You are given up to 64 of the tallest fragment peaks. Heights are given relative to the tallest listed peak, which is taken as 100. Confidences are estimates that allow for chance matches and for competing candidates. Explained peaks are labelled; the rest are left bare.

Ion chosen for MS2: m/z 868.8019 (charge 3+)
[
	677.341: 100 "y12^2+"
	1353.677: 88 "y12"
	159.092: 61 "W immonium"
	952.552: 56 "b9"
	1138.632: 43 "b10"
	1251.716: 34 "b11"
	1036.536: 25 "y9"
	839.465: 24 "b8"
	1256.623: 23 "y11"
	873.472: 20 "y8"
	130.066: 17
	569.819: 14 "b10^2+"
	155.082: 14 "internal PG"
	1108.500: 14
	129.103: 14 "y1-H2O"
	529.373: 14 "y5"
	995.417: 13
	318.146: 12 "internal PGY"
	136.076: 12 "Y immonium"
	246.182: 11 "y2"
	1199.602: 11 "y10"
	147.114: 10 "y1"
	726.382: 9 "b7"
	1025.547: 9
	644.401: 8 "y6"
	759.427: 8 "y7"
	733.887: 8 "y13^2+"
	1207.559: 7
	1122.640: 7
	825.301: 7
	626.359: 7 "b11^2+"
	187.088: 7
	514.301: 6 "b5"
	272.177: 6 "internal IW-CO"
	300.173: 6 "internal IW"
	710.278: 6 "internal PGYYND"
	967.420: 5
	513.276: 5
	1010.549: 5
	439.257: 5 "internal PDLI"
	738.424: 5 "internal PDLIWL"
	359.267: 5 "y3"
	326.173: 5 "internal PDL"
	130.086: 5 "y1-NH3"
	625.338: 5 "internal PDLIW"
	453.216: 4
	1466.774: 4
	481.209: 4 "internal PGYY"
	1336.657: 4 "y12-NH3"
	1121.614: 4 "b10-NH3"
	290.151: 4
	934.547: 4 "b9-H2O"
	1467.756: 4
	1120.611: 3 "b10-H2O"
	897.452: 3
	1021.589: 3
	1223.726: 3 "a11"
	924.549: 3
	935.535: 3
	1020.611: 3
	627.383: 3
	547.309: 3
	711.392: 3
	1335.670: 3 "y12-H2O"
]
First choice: IKGTNPDLIWLPGYYNDDGLIVK
How sure: 0.99
Elemental formula: C122H186N28O35
Calculated monoisotopic mass: 2603.3635 Da
Intensity explained: 84%
Bond coverage: 16 of 22
Observed mass: 2603.384 Da
Residues whose order the peaks leave open: I1-N5, P6-D7, G19-L20

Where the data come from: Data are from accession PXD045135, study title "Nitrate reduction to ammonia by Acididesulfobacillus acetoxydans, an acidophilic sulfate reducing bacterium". The sample comes from Acididesulfobacillus acetoxydans. Conditions of this sample: strain: DSM 29876; material: cells; medium: anoxic basal medium with glycerol and yeast extract; time: mid-exponential phase; treatment: sulfate as electron acceptor (20 mM sulfate). Proteolysis: trypsin. How were the spectra acquired? On Orbitrap Exploris 480, using HCD.